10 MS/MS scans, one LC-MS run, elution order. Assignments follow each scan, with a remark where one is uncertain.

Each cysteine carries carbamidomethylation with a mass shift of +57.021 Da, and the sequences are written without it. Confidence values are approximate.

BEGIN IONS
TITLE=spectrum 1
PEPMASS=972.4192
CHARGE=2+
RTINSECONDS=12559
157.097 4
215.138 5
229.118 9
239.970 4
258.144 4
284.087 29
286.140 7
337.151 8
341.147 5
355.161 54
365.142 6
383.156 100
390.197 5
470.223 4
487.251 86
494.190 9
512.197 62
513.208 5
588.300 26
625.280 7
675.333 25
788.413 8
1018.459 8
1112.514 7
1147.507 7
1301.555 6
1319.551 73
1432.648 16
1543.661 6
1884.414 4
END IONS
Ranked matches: {"EN(-nh3)GVEIGDEDDLSTPNEK": "favoured"}
Peak labels:
157.097 int(GV)
229.118 int(VE)
258.144 y2-H2O
284.087 b3
286.140 int(GVE)
341.147 int(PNE)
355.161 a4
365.142 b4-H2O
383.156 b4
390.197 y3
470.223 y4-NH3
487.251 y4
494.190 b5-H2O
512.197 b5
588.300 y5
625.280 b6
675.333 y6
788.413 y7
1018.459 y9
1147.507 y10
1301.555 y12-H2O
1319.551 y12
1432.648 y13
1543.661 y14-H2O

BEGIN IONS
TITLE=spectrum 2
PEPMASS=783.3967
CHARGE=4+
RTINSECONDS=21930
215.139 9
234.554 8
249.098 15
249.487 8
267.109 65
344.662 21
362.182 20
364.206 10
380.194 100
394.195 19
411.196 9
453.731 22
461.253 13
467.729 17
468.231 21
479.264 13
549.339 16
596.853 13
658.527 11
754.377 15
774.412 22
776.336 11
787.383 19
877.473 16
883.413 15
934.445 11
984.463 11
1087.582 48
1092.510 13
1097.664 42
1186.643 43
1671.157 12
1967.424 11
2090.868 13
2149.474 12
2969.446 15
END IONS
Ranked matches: {"ALHDHNVFLEGTLLKPNM(ox)VTEGASYQTK picked at isotope +1": "uncertain"}
Peak labels:
344.662 b6++
394.195 b7++
467.729 b8++
468.231 b8++ M+1
754.377 y7
787.383 b7
883.413 y8
934.445 b8
984.463 y9

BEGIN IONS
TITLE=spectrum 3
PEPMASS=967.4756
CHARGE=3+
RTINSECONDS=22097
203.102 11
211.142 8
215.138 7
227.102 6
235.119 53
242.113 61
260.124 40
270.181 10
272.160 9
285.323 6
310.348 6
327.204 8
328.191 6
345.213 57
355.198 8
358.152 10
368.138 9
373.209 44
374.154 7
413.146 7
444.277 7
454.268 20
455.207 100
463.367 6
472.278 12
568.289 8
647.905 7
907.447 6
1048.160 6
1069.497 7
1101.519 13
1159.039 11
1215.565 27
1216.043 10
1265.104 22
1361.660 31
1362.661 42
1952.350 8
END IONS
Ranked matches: {"TTGIVLDSGDGVSHTVPIYEGYALPHAM": "probable"}
PTMs: none
Molecular formula: C129H198N32O42S
Precursor mass error: -0.4 ppm
Peak labels:
203.102 b2
211.142 int(PI)
235.119 int(PH)
242.113 b3-H2O
260.124 b3
270.181 int(GIV)
272.160 int(TGI)
345.213 a4
355.198 b4-H2O
358.152 y3
373.209 b4
454.268 b5-H2O
455.207 y4
472.278 b5
568.289 y5
1361.660 y12
1362.661 y12 M+1

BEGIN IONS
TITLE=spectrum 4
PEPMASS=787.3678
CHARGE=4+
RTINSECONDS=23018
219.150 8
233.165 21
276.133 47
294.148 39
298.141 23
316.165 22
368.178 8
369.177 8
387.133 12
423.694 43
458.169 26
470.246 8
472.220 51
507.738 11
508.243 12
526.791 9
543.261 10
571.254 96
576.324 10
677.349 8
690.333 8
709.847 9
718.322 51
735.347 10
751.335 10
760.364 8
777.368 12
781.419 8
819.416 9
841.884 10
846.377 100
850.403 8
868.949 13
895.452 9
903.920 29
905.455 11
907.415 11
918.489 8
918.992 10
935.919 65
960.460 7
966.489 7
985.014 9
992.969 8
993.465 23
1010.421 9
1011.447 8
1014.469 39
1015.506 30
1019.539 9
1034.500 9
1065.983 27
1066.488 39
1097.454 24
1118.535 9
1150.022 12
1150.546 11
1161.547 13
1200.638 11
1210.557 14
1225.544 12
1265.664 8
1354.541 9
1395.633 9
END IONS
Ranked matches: {"CPEALFQPAFLGMESAGIHETTYNSVM(ox)K picked at isotope +2": "probable"}
PTMs: oxidation on M27
Molecular formula: C138H210N34O44S3
Peak labels:
276.133 int(FQ)
294.148 y2
298.141 int(PEA)
316.165 int(PAF)
387.133 b3
458.169 b4
543.261 a5
571.254 b5
690.333 y25++++
718.322 b6
777.368 y14++
841.884 y15++
846.377 b7
895.452 y8-CH4SO
903.920 y17-CH4SO++
907.415 y16++
935.919 y17++
1014.469 b9
1065.983 y19++
1066.488 y19++ M+1
1150.022 y21++
1161.547 b10
1225.544 y10
1395.633 y12

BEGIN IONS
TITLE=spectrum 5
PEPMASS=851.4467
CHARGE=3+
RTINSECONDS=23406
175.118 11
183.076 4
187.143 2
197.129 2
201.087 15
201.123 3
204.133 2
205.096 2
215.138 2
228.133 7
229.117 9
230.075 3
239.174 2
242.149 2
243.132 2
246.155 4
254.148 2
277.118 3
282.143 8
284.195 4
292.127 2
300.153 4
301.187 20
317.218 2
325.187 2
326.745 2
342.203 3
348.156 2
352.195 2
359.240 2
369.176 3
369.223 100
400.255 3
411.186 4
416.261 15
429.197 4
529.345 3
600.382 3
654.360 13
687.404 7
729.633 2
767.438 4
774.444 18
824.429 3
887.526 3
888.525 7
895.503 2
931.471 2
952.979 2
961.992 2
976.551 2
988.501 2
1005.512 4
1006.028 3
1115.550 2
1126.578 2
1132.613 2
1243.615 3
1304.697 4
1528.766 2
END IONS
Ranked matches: {"EAVELPLTHFDLYQQIGIDPPR picked at isotope +1": "probable"}
PTMs: none
Molecular formula: C117H179N29O35
Peak labels:
175.118 y1
183.076 b2-H2O
187.143 int(LT-CO)
197.129 int(LT-H2O)
201.087 b2
201.123 int(VE-CO)
215.138 int(LT)
229.117 int(VE)
242.149 int(QI)
243.132 int(EL)
282.143 b3-H2O
284.195 int(IGI)
292.127 int(YQ)
300.153 b3
342.203 int(VEL)
352.195 y3-NH3
369.223 y3
411.186 b4-H2O
429.197 b4
654.360 y6
767.438 y7
895.503 y8
1005.512 y17++
1126.578 y19++
1528.766 b13

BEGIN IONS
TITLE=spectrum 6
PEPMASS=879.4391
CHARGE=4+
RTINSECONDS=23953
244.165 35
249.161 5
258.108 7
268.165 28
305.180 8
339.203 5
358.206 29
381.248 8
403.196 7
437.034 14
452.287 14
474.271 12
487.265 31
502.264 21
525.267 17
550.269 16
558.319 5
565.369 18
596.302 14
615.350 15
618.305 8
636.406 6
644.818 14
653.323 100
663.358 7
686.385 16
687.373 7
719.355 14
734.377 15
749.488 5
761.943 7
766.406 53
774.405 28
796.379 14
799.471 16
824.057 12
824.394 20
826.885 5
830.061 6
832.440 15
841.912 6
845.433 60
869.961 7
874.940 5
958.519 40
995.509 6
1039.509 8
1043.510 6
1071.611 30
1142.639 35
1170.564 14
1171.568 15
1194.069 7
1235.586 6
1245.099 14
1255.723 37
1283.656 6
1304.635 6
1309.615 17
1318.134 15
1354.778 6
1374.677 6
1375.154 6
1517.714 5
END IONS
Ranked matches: {"STSIKLDKNDADFVDVIHSDADTFLLGAGYGTK picked at isotope +1": "probable"}
PTMs: none
Molecular formula: C155H241N39O54
Peak labels:
258.108 b3-H2O
305.180 y3
525.267 y5
596.302 y6
644.818 b12++
653.323 y7
766.406 y8
796.379 b22+++
826.885 y16++
830.061 b23+++
874.940 b16++
1043.510 b19++
1194.069 b22++
1235.586 b23-H2O++
1309.615 b24-NH3++
1318.134 b24++
1374.677 b25++

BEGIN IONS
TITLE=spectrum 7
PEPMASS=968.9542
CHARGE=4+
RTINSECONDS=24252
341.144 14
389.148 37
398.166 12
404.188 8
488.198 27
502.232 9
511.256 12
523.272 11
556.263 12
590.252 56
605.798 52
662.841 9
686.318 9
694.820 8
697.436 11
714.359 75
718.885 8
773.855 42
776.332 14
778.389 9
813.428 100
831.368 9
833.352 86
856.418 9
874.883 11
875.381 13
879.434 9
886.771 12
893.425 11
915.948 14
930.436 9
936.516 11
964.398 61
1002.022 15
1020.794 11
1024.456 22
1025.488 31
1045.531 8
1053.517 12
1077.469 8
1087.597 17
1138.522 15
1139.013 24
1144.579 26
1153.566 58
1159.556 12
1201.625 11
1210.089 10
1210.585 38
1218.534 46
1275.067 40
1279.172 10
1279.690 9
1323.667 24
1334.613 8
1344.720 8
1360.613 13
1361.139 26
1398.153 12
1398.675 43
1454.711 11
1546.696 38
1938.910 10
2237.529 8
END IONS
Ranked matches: {"IMRPTDVPDQGLLCDLLWSDPDKEIMGWGENDR picked at isotope +1": "secure"}
PTMs: only the fixed ones
Molecular formula: C167H259N45O55S3
Peak labels:
341.144 int(PDQ)
389.148 int(LCD)
398.166 int(PDQG)
404.188 y3
502.232 int(LLCD)
590.252 y5
605.798 b11++
714.359 b6
718.885 b13++
773.855 y13++
776.332 y6
813.428 b7
831.368 y14++
833.352 y7
856.418 b15++
874.883 y15++
875.381 y15++ M+1
964.398 y8
1024.456 y17++
1053.517 b18-H2O++
1077.469 y9
1138.522 y19++
1153.566 b10
1210.585 b11
1218.534 y20++
1275.067 y21++
1323.667 b12
1334.613 y11
1398.153 b24++
1454.711 b25++
1546.696 y13

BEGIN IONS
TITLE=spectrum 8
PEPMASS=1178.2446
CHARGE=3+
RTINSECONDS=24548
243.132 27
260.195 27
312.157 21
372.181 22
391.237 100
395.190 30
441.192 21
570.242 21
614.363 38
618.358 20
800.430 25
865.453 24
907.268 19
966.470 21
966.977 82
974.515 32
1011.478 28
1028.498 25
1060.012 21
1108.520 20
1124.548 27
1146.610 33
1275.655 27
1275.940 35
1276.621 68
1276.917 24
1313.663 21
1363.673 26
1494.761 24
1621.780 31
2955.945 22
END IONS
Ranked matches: {"NNTETLQQVLSELEPDVEESETANELNIMLK picked at isotope +2": "probable"}
PTMs: none
Molecular formula: C148H244N38O59S
Peak labels:
260.195 y2
391.237 y3
618.358 y5
966.470 y17++
966.977 y17++ M+1
974.515 y8
1011.478 b9-NH3
1028.498 b9
1124.548 b10-NH3
1146.610 y10
1275.655 y11

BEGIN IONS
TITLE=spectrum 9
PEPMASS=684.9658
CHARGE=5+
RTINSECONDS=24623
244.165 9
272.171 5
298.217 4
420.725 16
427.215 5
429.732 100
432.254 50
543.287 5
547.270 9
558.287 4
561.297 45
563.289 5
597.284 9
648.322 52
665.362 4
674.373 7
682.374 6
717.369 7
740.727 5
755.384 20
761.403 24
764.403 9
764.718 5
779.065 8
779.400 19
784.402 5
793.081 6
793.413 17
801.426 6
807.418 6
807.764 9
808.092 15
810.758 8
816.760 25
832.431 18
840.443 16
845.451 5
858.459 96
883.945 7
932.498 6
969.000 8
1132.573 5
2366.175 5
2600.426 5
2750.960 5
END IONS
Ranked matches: {"GKDTGVDDTVALGIHAIKDLEDLAIPLTDTSPK picked at isotope +2": "probable"}
PTMs: none
Molecular formula: C149H248N38O53
Peak labels:
244.165 y2
420.725 y8-H2O++
427.215 int(PLTD)
429.732 y8++
547.270 y5
558.287 b6
648.322 y6
755.384 b22+++
761.403 y7
793.081 b23+++
793.413 b23+++ M+1
816.760 b24+++
832.431 b17++
840.443 y8-H2O
858.459 y8
1132.573 b22++

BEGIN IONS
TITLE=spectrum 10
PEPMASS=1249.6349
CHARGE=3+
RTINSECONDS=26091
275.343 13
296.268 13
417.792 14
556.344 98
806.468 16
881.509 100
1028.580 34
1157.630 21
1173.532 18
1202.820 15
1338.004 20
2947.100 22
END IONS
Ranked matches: {"ALELLNYLGALNDDGDLTDLGSLMAEFPLDPQLAK picked at isotope +1": "uncertain"}
Peak labels:
556.344 y5
881.509 y8
1028.580 y9
1157.630 y10

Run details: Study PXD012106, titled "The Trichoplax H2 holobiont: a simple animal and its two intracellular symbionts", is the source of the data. Derived from Trichoplax sp. H2. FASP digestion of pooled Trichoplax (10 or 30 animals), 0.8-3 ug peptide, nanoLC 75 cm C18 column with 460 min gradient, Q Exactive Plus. Experimental condition: material: whole animals. Digestion enzyme: trypsin. Fragmented by HCD.